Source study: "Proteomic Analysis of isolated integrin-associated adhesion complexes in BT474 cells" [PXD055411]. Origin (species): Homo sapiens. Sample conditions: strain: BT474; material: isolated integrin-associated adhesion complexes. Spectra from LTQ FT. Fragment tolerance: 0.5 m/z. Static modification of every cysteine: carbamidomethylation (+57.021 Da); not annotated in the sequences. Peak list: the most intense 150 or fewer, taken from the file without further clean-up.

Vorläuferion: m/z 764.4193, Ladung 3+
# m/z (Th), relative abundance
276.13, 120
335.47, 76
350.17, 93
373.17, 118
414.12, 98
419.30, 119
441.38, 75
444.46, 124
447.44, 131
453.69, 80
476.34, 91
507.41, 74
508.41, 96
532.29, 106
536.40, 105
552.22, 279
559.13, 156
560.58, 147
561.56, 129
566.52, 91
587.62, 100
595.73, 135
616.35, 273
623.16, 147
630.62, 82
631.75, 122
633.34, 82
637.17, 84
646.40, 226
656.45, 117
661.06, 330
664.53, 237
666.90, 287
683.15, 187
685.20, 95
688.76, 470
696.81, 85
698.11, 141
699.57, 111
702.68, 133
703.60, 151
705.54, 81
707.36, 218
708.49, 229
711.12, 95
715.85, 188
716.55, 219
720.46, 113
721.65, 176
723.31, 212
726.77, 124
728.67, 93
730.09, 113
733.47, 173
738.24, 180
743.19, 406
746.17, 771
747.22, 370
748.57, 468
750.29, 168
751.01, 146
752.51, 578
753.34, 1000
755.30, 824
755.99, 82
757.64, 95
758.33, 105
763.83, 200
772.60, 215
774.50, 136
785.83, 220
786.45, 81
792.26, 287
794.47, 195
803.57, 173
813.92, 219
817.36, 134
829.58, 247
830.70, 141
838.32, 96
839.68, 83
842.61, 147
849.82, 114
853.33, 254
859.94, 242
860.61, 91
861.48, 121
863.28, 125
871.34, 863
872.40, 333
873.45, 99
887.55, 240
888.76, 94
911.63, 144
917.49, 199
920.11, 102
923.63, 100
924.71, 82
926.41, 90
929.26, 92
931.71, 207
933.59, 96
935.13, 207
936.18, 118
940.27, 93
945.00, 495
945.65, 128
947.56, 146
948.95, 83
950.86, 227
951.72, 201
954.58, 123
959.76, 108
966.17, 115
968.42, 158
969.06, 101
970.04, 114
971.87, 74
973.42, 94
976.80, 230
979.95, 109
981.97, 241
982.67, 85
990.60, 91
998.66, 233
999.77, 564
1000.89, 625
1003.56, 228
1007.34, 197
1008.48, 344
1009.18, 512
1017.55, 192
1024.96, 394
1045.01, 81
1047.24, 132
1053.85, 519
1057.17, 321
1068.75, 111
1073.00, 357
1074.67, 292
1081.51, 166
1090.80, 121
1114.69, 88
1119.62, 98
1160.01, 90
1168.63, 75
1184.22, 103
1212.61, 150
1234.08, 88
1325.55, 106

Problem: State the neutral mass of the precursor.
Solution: Mass (neutral) 2290.236 Da, computed as (m/z − 1.00728) × 3.

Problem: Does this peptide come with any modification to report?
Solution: Yes, the peptide carries oxidation on M4.

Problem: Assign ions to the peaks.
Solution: y7 = 774.50, y8 = 887.55, y9 = 1000.89, y10 = 1114.69, y16²⁺ = 871.34, y17²⁺ = 945.00, y18²⁺ = 1008.48, y19²⁺ = 1073.00, b2 = 276.13, b8 = 1007.34, b11²⁺ = 646.40

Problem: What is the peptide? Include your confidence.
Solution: {"FQQM[+15.9949]DVLEGLNLLITISGKR": "99%"}

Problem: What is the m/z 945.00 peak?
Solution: The ion y17²⁺ gives the peak at m/z 945.00; it corresponds to the last 17 residues (MDVLEGLNLLITISGKR), charge 2+.

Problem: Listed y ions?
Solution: y7, y8, y9, y10, y16, y17, y18 and y19.

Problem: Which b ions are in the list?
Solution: b2, b8 and b11.